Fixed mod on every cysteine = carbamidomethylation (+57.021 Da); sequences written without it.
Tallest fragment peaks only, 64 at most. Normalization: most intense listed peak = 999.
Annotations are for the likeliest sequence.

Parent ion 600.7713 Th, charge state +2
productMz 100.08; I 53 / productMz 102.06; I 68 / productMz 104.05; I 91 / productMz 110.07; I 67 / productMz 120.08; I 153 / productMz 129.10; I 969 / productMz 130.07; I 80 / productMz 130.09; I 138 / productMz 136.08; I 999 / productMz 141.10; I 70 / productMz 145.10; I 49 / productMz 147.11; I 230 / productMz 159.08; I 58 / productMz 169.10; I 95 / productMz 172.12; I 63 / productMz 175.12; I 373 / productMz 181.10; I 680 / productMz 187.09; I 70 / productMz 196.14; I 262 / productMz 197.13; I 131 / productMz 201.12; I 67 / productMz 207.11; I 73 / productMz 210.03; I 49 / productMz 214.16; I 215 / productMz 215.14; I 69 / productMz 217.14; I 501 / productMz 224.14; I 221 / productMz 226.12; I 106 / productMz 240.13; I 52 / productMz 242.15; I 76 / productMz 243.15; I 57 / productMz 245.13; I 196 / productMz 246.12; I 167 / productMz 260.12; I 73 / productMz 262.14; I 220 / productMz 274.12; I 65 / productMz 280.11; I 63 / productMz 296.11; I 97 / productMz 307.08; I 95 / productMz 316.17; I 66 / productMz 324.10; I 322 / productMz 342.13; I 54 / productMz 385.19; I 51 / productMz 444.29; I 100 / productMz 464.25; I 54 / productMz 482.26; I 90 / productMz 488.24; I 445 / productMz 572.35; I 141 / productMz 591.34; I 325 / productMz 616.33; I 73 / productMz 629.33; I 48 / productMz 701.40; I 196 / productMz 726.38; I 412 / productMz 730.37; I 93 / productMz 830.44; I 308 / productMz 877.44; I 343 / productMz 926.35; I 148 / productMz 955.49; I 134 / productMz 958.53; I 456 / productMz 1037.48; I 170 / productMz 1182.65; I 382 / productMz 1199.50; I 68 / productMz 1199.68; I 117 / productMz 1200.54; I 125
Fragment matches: immonium E = 102.06, immonium F = 120.08, y(1)-H2O = 129.10, y(1)-NH3 = 130.09, immonium Y = 136.08, y(1) = 147.11, y(2) = 262.14, a(2) = 296.11, b(2) = 324.10, int PED = 342.13, y(4) = 488.24, y(5) = 616.33, y(6) = 730.37, y(7) = 877.44, y(8) = 1037.48, p = 1200.54
Potential peptides:
1) YCFNKPEDK, probability 0.99
Modified residues: only the fixed ones; Chemical formula: C53H77N13O17S; Calculated mass: 1199.5281 Da; Error: -0.1 ppm; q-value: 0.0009; Taxon: Mus musculus; Measured neutral mass: 1199.528 Da; Specificity: one end was not made by the enzyme; Residues the ladder does not order: P6-E7

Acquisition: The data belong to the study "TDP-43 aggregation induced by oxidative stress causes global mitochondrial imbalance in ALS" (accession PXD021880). Material from Mus musculus was analysed. Enzyme: trypsin. Spectra from Q Exactive HF. These are deconvoluted peaks, so an ion of higher charge, the precursor included, can appear at its 1+ m/z.